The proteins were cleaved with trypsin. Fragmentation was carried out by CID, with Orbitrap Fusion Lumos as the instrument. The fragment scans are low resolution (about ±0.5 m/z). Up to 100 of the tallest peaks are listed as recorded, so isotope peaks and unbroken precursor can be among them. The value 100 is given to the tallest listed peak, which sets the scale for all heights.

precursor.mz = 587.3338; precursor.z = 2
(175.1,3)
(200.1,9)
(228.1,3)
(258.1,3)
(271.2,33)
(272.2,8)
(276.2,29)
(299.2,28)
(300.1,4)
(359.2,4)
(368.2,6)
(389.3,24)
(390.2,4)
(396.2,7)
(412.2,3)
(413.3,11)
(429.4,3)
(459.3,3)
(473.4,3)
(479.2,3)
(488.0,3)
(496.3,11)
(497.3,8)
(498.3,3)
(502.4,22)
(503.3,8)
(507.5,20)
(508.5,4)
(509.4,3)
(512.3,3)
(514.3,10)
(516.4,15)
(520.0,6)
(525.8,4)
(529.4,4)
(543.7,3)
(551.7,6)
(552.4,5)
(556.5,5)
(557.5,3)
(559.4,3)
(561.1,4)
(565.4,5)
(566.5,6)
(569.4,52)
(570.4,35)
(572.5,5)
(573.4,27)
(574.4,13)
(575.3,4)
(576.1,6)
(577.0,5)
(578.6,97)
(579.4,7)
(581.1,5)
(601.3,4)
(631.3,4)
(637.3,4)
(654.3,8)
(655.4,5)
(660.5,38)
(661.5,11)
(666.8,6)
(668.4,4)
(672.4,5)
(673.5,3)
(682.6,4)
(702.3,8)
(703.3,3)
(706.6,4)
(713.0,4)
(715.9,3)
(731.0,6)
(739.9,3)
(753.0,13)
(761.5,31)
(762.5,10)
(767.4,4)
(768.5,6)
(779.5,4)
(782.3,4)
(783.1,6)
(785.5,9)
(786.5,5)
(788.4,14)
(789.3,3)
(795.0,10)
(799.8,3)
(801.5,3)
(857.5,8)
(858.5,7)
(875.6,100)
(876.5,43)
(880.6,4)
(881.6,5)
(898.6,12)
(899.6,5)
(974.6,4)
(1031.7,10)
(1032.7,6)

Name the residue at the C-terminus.
Arginine, symbol R.

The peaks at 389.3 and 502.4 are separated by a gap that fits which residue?
The difference is 113.1, which corresponds to leucine or isoleucine (L/I), residue mass 113.1.

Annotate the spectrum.
y1 +R: 175.1
y2 +T: 276.2
y3 +I: 389.3
y4 +L: 502.4
y5 +A: 573.4
y6 +S: 660.5
y7 +T: 761.5
y8 +N: 875.6
y9 +V: 974.6
y10 +G: 1031.7
y10^2+: 516.4
b3 +AAG: 200.1
b4 +V: 299.2
b5 +N: 413.3
b6 +T: 514.3
b7 +S: 601.3
b8 +A: 672.4
b9 +L: 785.5
b10 +I: 898.6
y8-18: 857.5
y10-18^2+: 507.5
b5-17: 396.2
b6-18: 496.3
b8-18: 654.3
b9-18: 767.4
b9-17: 768.5
b10-18: 880.6
b10-17: 881.6
a4: 271.2
prec-18^2+: 578.6
y3 isotope: 390.2
y4 isotope: 503.3
y5 isotope: 574.4
y6 isotope: 661.5
b8 isotope: 673.5
y7 isotope: 762.5
b9 isotope: 786.5
y8 isotope: 876.5
b10 isotope: 899.6
y10 isotope: 1032.7

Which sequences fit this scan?
AAGVNTSALITR (confidence 99%)

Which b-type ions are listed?
b3, b4, b5, b6, b7, b8, b9 and b10.

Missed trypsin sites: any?
None present.

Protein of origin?
Pyrimidine-nucleoside phosphorylase (L860_03445, A0A9X5R3B3), residues 230 to 241 (shared; other genes: 1).